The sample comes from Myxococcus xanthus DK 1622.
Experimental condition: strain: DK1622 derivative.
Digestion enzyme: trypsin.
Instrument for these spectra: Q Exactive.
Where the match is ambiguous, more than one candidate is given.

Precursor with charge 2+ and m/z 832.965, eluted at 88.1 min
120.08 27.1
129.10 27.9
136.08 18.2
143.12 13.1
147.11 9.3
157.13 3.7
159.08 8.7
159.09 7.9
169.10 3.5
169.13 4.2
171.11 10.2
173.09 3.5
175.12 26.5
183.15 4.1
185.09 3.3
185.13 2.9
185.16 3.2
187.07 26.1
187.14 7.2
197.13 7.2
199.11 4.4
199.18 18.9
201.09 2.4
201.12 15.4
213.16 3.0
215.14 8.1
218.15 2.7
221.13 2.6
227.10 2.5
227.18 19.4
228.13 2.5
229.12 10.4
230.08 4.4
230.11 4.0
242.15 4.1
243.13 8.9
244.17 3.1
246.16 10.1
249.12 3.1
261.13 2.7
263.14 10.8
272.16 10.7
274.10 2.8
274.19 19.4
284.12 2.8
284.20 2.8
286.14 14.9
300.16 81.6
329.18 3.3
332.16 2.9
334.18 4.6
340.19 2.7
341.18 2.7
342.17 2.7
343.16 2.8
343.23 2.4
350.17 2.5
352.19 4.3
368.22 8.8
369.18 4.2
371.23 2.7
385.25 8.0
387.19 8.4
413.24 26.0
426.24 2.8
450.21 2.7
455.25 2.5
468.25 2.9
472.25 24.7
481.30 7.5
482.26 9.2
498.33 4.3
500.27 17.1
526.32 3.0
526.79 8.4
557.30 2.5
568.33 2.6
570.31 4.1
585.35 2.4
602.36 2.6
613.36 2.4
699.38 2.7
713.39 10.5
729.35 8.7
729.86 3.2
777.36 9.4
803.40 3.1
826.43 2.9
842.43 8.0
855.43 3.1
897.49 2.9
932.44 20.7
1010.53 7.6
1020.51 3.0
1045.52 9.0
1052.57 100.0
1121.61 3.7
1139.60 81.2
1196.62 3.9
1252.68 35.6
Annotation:
a2+ 159.08
EA-CO internal 173.09
y1+ 175.12
SP internal 185.09
b2+ 187.07
PE-CO internal 199.11
LL-CO internal 199.18
EA internal 201.09
LS internal 201.12
EL-CO internal 215.14
PE internal 227.10
LL internal 227.18
QL internal 242.15
EL internal 243.13
y2+ 246.16
a3+ 272.16
b3+ 300.16
PLE internal 340.19
a4+ 385.25
b4+ 413.24
PLEQ internal 468.25
y4+ 472.25
a5+ 498.33
b5+ 526.32
y9++ 526.79
y10++ 570.31
b6+ 613.36
y6+ 713.39
y7+ 842.43
y9+ 1052.57
y10+ 1139.60
y11+ 1252.68
Plausible peptides: {"GELLLSPLEQLPEAR": "confident, 99%"}
Modified residues: none; Chemical formula: C74H125N19O24; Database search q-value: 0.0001; Protein match: Tetratricopeptide repeat protein (MXAN_6419, Q1CYI0); Position in protein: 2784-2798; Precursor neutral mass: 1663.915 Da; Residues the ladder does not order: G1-E2, P7-L8, Q10-L11, P12-E13